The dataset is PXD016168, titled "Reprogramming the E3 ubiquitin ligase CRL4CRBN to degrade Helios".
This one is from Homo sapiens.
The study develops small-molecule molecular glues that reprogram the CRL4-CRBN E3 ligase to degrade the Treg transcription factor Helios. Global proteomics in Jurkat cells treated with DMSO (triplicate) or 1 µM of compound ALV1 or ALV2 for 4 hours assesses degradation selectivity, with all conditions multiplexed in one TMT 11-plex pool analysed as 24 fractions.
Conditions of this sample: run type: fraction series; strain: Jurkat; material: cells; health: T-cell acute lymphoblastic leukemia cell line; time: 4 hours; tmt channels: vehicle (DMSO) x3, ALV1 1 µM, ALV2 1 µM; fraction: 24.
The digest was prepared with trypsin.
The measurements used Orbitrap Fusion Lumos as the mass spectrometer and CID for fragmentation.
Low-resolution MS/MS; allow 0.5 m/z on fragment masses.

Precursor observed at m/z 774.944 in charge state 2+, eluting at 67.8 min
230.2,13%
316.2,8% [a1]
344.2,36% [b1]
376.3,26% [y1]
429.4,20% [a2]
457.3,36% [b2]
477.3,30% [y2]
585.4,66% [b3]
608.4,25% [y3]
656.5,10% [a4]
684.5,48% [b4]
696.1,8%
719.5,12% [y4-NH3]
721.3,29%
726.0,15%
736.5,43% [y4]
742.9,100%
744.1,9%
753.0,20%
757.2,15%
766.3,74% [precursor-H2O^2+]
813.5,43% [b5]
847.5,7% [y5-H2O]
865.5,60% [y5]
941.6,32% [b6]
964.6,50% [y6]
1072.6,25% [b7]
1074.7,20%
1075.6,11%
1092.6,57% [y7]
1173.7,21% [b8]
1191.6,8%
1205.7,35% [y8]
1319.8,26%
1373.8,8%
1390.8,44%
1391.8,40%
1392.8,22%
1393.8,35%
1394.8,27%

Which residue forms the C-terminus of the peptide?
The residue is lysine (K).

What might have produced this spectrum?
(+229.16)-NIQVEQMTK(+229.16)
Estimated probability: 99%

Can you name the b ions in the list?
b1, b2, b3, b4, b5, b6, b7 and b8.

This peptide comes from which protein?
F-BAR and double SH3 domains protein 2 (FCHSD2, O94868), residues 16 to 24.

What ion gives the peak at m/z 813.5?
The peak at m/z 813.5 is the ion b5, which here means the first 5 residues (NIQVE), charge 1+.